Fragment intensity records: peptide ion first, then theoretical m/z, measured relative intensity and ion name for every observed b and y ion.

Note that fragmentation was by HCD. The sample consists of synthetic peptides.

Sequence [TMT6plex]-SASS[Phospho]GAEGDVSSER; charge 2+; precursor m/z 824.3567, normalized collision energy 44
175.12 100 y1
317.20 49 b1
388.24 34 b2
391.19 8 y3
475.27 14 b3
478.23 12 y4
577.29 74 y5
692.32 3 y6
749.34 17 y7
878.39 3 y8
949.42 2 y9
1006.44 8 y10

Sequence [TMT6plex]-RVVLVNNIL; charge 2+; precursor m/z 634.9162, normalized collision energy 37
132.10 3 y1
245.19 3 y2
349.25 5 b4++
386.27 2 b1
398.78 7 b5++
455.81 44 b6++
485.34 1 b2
512.83 100 b7++
569.37 12 b8++
584.41 3 b3
697.49 7 b4
796.56 7 b5
910.60 17 b6
1024.65 28 b7

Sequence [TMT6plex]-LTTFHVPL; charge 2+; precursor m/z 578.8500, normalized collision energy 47
229.15 74 y2
343.25 31 b1
444.30 37 b2
545.35 100 b3
692.42 49 b4
829.48 4 b5

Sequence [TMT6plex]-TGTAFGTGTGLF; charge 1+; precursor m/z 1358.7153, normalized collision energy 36
331.22 23 b1
388.24 27 b2
489.29 72 b3
560.32 100 b4
707.39 52 b5
764.41 32 b6
865.46 20 b7
922.48 17 b8
1023.53 18 b9
1080.55 20 b10
1193.64 7 b11

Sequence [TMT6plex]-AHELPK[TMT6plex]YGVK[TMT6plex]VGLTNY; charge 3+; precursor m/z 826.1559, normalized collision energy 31
182.08 6 y1
296.12 11 y2
301.21 71 b1
397.17 4 y3
438.27 37 b2
567.31 100 b3
567.86 42 b6++
649.39 27 b7++
666.35 8 y6
677.90 21 b8++
680.39 82 b4
727.43 27 b9++
899.04 87 y12++
906.06 24 b10++
955.58 45 y13++
984.11 12 b12++
1020.10 21 y14++
1023.60 12 y7
1040.65 9 b13++
1088.63 36 y15++
1091.17 6 b14++
1122.67 7 y8
1179.69 18 y9

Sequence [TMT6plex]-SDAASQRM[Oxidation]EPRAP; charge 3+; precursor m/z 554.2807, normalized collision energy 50
116.07 40 y1
187.11 13 y2
317.20 13 b1
343.21 18 y3
432.23 81 b2
440.26 100 y4
473.25 16 b7++
503.27 60 b3
569.30 6 y5
574.30 43 b4
579.79 5 y10++
661.34 18 b5
789.39 10 b6

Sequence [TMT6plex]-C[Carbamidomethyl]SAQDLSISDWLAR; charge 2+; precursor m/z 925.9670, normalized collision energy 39
175.12 40 y1
246.16 8 y2
359.24 5 y3
390.20 29 b1
477.23 20 b2
545.32 100 y4
548.27 15 b3
660.35 4 y5
676.33 13 b4
747.38 5 y6
791.36 46 b5
860.46 3 y7
904.44 11 b6
947.49 8 y8
991.47 13 b7
1060.58 22 y9
1104.56 3 b8
1175.61 4 y10
1191.59 1 b9
1303.66 2 y11
1306.61 12 b10
1374.70 3 y12
1461.73 3 y13

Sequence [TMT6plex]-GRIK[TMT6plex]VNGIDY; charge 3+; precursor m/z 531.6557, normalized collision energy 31
182.08 50 y1
297.11 60 y2
506.86 10 b5++
556.38 20 b3
563.88 20 b6++
592.39 70 b7++
648.93 60 b8++
706.44 100 b9++

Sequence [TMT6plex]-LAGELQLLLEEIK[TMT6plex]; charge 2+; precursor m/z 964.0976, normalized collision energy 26
343.25 32 b1
376.28 100 y1
414.29 25 b2
489.36 20 y2
600.36 26 b4
618.40 17 y3
713.44 31 b5
747.45 31 y4
841.50 22 b6
860.53 25 y5
973.61 19 y6
1067.67 23 b8
1086.70 14 y7
1180.75 22 b9
1214.76 21 y8
1309.79 18 b10
1327.84 16 y9
1551.92 24 b12
1584.94 23 y12

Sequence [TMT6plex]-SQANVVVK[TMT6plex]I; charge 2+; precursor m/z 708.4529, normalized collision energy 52
317.20 72 b1
445.26 69 b2
489.36 14 y2
516.30 49 b3
588.43 9 y3
630.34 100 b4
687.50 3 y4
729.41 25 b5
828.48 6 b6
927.55 1 b7

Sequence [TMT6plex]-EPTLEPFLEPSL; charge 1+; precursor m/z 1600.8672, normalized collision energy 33
219.13 2 y2
316.19 8 y3
359.21 40 b1
456.27 3 b2
557.31 14 b3
670.40 31 b4
799.44 100 b5
802.43 9 y7
896.49 7 b6
1043.56 21 b7
1156.65 22 b8
1242.66 3 y11
1285.69 36 b9

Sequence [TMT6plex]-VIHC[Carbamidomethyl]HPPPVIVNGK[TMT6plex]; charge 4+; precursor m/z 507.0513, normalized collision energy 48
290.19 8 b3++
292.83 2 b5+++
325.18 2 b6+++
329.24 61 b1
370.21 14 b4++
376.28 37 y1
433.30 72 y2
438.74 100 b5++
442.32 71 b2
487.27 30 b6++
535.79 6 b7++
547.34 82 y3
579.38 67 b3
584.32 1 b8++
633.85 4 b9++
646.41 16 y4
739.41 58 b4
759.49 2 y5
876.47 31 b5

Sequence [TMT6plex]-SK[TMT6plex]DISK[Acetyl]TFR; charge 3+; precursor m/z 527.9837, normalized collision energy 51
175.12 71 y1
317.20 12 b1
322.19 14 y2
337.73 3 b2++
395.25 100 b3++
423.24 8 y3
451.79 9 b4++
495.31 12 b5++
580.36 2 b6++
593.34 5 y4
633.37 14 y8++
680.37 10 y5
789.49 8 b3
793.46 23 y6
902.57 1 b4
908.48 4 y7